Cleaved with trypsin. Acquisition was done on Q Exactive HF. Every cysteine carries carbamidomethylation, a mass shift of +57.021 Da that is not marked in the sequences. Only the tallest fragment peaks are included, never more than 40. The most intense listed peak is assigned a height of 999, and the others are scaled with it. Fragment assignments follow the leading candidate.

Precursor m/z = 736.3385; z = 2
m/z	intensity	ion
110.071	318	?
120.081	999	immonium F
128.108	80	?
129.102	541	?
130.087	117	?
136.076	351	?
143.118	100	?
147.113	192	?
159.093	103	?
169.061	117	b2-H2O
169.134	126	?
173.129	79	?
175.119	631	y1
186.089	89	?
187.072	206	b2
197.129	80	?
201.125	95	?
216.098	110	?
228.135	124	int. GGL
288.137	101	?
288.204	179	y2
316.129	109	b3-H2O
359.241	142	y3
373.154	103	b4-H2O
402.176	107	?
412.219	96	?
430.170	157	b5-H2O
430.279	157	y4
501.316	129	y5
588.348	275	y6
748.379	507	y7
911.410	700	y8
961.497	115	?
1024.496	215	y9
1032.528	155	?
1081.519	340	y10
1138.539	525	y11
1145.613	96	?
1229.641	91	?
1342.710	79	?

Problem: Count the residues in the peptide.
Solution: Residue count: 14.

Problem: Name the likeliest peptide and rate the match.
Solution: EGFGGLM[+31.9898]CSAAAIR (fairly confident)

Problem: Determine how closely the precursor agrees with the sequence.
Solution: The m/z calculates to 736.3370, so the error is +2.0 ppm.